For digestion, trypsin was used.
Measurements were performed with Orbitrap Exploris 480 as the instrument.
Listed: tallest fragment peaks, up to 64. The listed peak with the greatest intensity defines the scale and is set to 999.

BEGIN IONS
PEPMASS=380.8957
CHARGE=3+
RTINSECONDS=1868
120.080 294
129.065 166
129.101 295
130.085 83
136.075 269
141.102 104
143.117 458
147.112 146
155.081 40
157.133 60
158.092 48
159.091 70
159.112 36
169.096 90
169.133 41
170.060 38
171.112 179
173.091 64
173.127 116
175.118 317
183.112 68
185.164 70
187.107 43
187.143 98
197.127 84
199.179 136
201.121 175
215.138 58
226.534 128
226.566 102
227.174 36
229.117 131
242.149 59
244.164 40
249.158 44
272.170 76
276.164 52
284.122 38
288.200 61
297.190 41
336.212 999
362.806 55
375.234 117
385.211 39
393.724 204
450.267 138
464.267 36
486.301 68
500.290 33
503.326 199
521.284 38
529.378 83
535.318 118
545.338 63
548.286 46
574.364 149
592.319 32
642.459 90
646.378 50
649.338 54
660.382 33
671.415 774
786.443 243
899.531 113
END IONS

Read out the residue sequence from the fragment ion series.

The precursor's neutral mass is 1139.665 Da, given m/z 380.8957 and charge 3+.

The y series goes from the C-terminus, and its starting value is water plus a proton (19.018):
y1 175.118: +156.100 = R
y2 276.164: +101.046 = T
y3 375.234: +99.070 = V
y4 503.326: +128.092 = K
y5 574.364: +71.038 = A
y6 671.415: +97.051 = P
y7 786.443: +115.028 = D
y8 899.531: +113.088 = L/I
From: last y ion; to: whole peptide (MH+); difference: 241.14 = tentatively L/I + Q, order unknown

With a proton (1.007) as the starting point, the b ladder from the N-terminus reads:
b? 129.065: +128.058 = tentatively Q, or A + G, order unknown
b? 242.149: +113.084 = L/I

Putting the steps together: <128.058>LLDPAKVTR. This is not a full sequence. Mass does not tell L from I, so L stands for either.

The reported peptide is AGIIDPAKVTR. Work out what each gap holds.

128.058 = AG (calculated 128.059)
Calculated mass 1139.666 Da; observed 1139.665 Da.

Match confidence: firm
Explained peaks: 129.065 = b2+, 141.102 = int(PA-CO), 143.117 = int(GI-CO), 158.092 = y1-NH3+, 169.096 = int(PA), 171.112 = int(GI), 173.127 = int(VT-CO), 175.118 = y1+, 183.112 = int(VT-H2O), 199.179 = int(II-CO), 201.121 = int(VT), 227.174 = int(II), 229.117 = int(ID), 242.149 = b3+, 276.164 = y2+, 284.122 = int(DPA), 297.190 = int(PAK), 336.212 = y6++, 375.234 = y3+, 385.211 = y7-NH3++, 393.724 = y7++, 450.267 = y8++, 486.301 = y4-NH3+, 503.326 = y4+, 535.318 = y10++, 574.364 = y5+, 671.415 = y6+, 786.443 = y7+, 899.531 = y8+